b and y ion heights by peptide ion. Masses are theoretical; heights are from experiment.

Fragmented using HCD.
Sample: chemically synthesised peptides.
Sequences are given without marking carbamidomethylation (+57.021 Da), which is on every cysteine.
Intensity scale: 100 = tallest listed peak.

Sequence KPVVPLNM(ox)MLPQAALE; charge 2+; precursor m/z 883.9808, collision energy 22
148.060 1 y1+
226.155 1 b2+
261.145 7 y2+
325.223 4 b3+
332.182 3 y3+
403.219 5 y4+
424.292 34 b4+
570.319 1 b10++
618.846 1 b11++
628.330 30 y6+
634.429 3 b6+
682.875 5 b12++
718.394 33 b13++
741.414 4 y7+
748.472 2 b7+
753.912 100 b14++
810.454 81 b15++
1019.490 1 y9+
1026.547 4 b9+
1133.533 1 y10+
1139.632 29 b10+
1236.684 1 b11+
1343.670 16 y12+
1364.743 6 b12+
1435.780 3 b13+
1506.817 4 b14+

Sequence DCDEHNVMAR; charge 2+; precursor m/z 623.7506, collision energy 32
175.119 45 y1+
246.156 25 y2+
276.065 37 b2+
364.187 42 y6++
377.197 50 y3+
386.122 2 b6++
391.092 34 b3+
428.708 19 y7++
435.656 2 b7++
476.265 40 y4+
486.222 28 y8++
520.134 7 b4+
566.237 84 y9++
590.308 100 y5+
657.193 23 b5+
727.367 80 y6+
771.236 19 b6+
856.409 34 y7+
870.305 20 b7+
971.436 56 y8+
1001.345 10 b8+
1072.382 7 b9+

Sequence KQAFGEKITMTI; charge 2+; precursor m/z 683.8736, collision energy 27
132.102 20 y1+
233.150 100 y2+
257.161 32 b2+
328.198 29 b3+
364.190 35 y3+
475.266 31 b4+
502.282 40 b9++
567.802 72 b10++
618.326 70 b11++
661.330 37 b6+
789.425 36 b7+
892.481 28 y8+
902.509 60 b8+
1003.557 64 b9+
1039.549 44 y9+
1110.586 91 y10+
1134.598 61 b10+
1238.645 31 y11+

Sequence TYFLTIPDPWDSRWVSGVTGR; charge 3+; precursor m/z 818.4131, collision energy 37
175.119 7 y1+
265.118 26 b2+
412.187 6 b3+
525.271 1 b4+
552.799 31 y10++
576.310 4 y6+
610.313 2 y11++
675.378 3 y7+
703.352 2 y12++
751.879 100 y13++
857.918 12 y15++
861.458 7 y8+
914.460 3 y16++
964.984 7 y17++
1021.526 3 y18++
1095.061 2 y19++